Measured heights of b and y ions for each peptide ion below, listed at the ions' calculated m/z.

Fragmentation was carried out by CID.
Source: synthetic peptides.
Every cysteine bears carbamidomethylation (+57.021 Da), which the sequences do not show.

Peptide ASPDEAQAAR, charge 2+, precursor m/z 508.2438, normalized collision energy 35
BEGIN PEAKS
> 429.21[1000] y8(2+)
> 500.20[94] b5
> 857.41[49] y8
> 516.29[39] y5
> 445.25[38] y4
> 317.19[25] y3
> 841.37[19] b9
> 472.73[18] y9(2+)
> 699.29[14] b7
> 371.16[13] b4
> 770.33[12] b8
> 760.36[8] y7
> 645.33[8] y6
> 571.24[5] b6
> 175.12[2] y1
END PEAKS

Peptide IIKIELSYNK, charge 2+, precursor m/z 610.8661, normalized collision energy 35
BEGIN PEAKS
> 497.78[1000] y8(2+)
> 866.46[562] y7
> 994.56[346] y8
> 753.38[315] y6
> 554.32[185] y9(2+)
> 468.35[172] b4
> 511.25[126] y4
> 624.34[108] y5
> 710.48[94] b6
> 597.40[70] b5
> 355.27[61] b3
> 1074.62[60] b9
> 960.58[59] b8
> 227.18[59] b2
> 424.22[52] y3
> 797.51[47] b7
> 537.81[42] b9(2+)
> 261.16[36] y2
> 299.20[14] b5(2+)
> 1107.64[12] y9
> 399.26[11] b7(2+)
> 377.19[8] y6(2+)
END PEAKS

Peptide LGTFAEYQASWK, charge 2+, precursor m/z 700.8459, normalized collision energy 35
BEGIN PEAKS
> 982.46[1000] y8
> 911.43[962] y7
> 782.37[824] b7
> 782.38[824] y6
> 619.31[516] b6
> 619.32[516] y5
> 491.26[444] y4
> 1254.58[392] b11
> 333.19[316] y2
> 1068.50[304] b10
> 420.22[264] y3
> 1129.53[263] y9
> 615.79[194] y10(2+)
> 490.27[169] b5
> 981.47[152] b9
> 910.43[145] b8
> 565.27[126] y9(2+)
> 644.30[125] y11(2+)
> 272.16[79] b3
> 419.23[59] b4
> 1287.60[33] y11
> 1230.58[32] y10
> 456.22[22] y7(2+)
END PEAKS

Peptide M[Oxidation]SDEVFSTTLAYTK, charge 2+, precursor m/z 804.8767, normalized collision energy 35
BEGIN PEAKS
> 1031.54[1000] y9
> 884.47[478] y8
> 1130.61[268] y10
> 578.21[243] b5
> 482.26[163] y4
> 411.22[141] y3
> 725.28[138] b6
> 479.14[124] b4
> 797.44[124] y7
> 696.39[124] y6
> 1198.53[108] b11
> 1259.65[108] y11
> 1374.68[89] y12
> 595.34[83] y5
> 1361.59[62] b12
> 1127.49[57] b10
> 350.10[39] b3
> 1014.41[31] b9
> 913.36[29] b8
> 248.16[28] y2
> 1462.64[23] b13
> 1461.71[20] y13
> 731.36[19] y13(2+)
> 235.07[14] b2
> 687.84[7] y12(2+)
> 812.31[5] b7
> 399.22[4] y7(2+)
> 442.74[3] y8(2+)
> 630.33[2] y11(2+)
> 516.27[1] y9(2+)
END PEAKS

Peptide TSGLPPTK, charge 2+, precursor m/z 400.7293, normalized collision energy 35
BEGIN PEAKS
> 612.37[1000] y6
> 442.27[917] y4
> 359.19[473] b4
> 189.09[325] b2
> 246.11[63] b3
> 699.40[60] y7
> 555.35[50] y5
> 350.21[39] y7(2+)
> 654.35[29] b7
> 345.21[21] y3
> 456.25[14] b5
> 147.11[10] y1
> 306.69[8] y6(2+)
> 248.16[5] y2
> 553.30[4] b6
> 221.64[3] y4(2+)
> 278.18[3] y5(2+)
END PEAKS

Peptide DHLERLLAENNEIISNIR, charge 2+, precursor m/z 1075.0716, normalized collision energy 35
BEGIN PEAKS
> 1017.56[1000] y17(2+)
> 827.97[84] y14(2+)
> 715.45[26] y6
> 948.53[20] b8
> 1272.65[20] y11
> 1498.82[16] y13
> 1201.62[14] y10
> 1434.70[14] b12
> 1385.74[14] y12
> 877.49[9] b7
> 774.39[9] b13(2+)
> 988.02[8] b17(2+)
> 717.85[8] b12(2+)
> 489.28[7] y4
> 931.47[6] b16(2+)
> 651.32[6] b5
> 844.49[6] y7
> 1191.61[6] b10
> 958.53[6] y8
> 1975.02[6] b17
> 602.36[5] y5
> 1660.87[5] b14
> 892.49[5] y15(2+)
> 1077.57[4] b9
> 1547.78[4] b13
> 764.40[4] b6
> 495.22[4] b4
> 874.45[4] b15(2+)
> 830.94[4] b14(2+)
> 1305.65[4] b11
> 366.18[3] b3
> 1861.94[3] b16
> 402.25[2] y3
> 653.33[2] b11(2+)
> 1747.90[2] b15
> 539.29[2] b9(2+)
> 596.31[1] b10(2+)
> 693.37[1] y12(2+)
> 1783.97[1] y15
END PEAKS

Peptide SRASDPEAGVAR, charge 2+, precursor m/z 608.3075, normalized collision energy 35
BEGIN PEAKS
> 699.38[1000] y7
> 517.24[928] b5
> 473.28[120] y5
> 743.33[62] b7
> 972.47[35] y10
> 1041.50[25] b11
> 814.37[20] b8
> 814.41[20] y8
> 970.46[17] b10
> 402.21[13] b4
> 402.25[13] y4
> 485.73[13] b10(2+)
> 244.14[13] b2
> 901.44[11] y9
> 871.39[11] b9
> 436.20[9] b9(2+)
> 521.25[8] b11(2+)
> 564.79[5] y11(2+)
> 315.18[5] b3
> 372.17[4] b7(2+)
> 175.12[4] y1
> 246.16[3] y2
> 350.19[2] y7(2+)
> 345.22[2] y3
> 614.29[2] b6
> 407.69[2] b8(2+)
> 407.71[2] y8(2+)
> 301.67[1] y6(2+)
> 307.65[1] b6(2+)
> 486.74[1] y10(2+)
END PEAKS

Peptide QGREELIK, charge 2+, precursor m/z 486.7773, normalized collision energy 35
BEGIN PEAKS
> 826.44[1000] b7
> 713.36[368] b6
> 471.23[362] b4
> 373.28[345] y3
> 413.72[273] b7(2+)
> 147.11[200] y1
> 844.49[170] y7
> 600.27[168] b5
> 357.18[143] b6(2+)
> 260.20[135] y2
> 502.32[115] y4
> 394.24[94] y6(2+)
> 787.47[62] y6
> 631.37[49] y5
> 342.19[47] b3
> 316.19[20] y5(2+)
> 186.09[18] b2
END PEAKS

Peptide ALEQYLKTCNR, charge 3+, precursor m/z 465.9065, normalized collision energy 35
BEGIN PEAKS
> 606.30[1000] y9(2+)
> 541.77[202] y8(2+)
> 185.13[117] b2
> 477.74[115] y7(2+)
> 662.84[94] y10(2+)
> 442.23[73] b4
> 339.67[72] y5(2+)
> 396.21[44] y6(2+)
> 554.28[41] b9(2+)
> 550.24[40] y4
> 718.38[33] b6
> 449.19[29] y3
> 605.29[27] b5
> 314.17[22] b3
> 289.16[13] y2
> 423.74[12] b7(2+)
> 175.12[11] y1
> 275.62[8] y4(2+)
> 611.30[8] b10(2+)
> 474.26[7] b8(2+)
> 225.10[4] y3(2+)
> 791.42[2] y6
> 846.47[2] b7
> 678.34[2] y5
> 145.08[1] y2(2+)
> 954.48[1] y7
> 1082.54[1] y8
END PEAKS

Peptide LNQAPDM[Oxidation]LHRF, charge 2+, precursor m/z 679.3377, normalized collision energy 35
BEGIN PEAKS
> 931.45[1000] y7
> 596.80[282] b10(2+)
> 1002.48[271] y8
> 427.23[155] b4
> 719.37[142] y5
> 322.19[133] y2
> 622.80[128] y10(2+)
> 1036.49[125] b9
> 459.25[112] y3
> 356.19[108] b3
> 565.77[73] y9(2+)
> 639.31[71] b6
> 466.23[65] y7(2+)
> 572.33[54] y4
> 1130.54[44] y9
> 228.13[32] b2
> 834.39[26] y6
> 501.74[25] y8(2+)
> 899.43[24] b8
> 524.28[17] b5
> 360.19[12] y5(2+)
> 786.35[7] b7
> 1244.58[1] y10
> 1192.59[1] b10
END PEAKS

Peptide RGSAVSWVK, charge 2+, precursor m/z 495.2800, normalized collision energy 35
BEGIN PEAKS
> 843.45[1000] b8
> 744.38[938] b7
> 558.30[345] b6
> 471.27[297] b5
> 246.18[174] y2
> 147.11[102] y1
> 519.29[86] y4
> 372.69[82] b7(2+)
> 432.26[61] y3
> 833.45[61] y8
> 422.23[32] b8(2+)
> 260.15[18] y4(2+)
> 618.36[15] y5
> 279.65[10] b6(2+)
> 776.43[10] y7
> 236.14[6] b5(2+)
> 689.40[5] y6
> 301.16[4] b3
> 214.13[4] b2
> 417.23[3] y8(2+)
> 345.20[3] y6(2+)
> 388.72[2] y7(2+)
> 186.60[2] b4(2+)
END PEAKS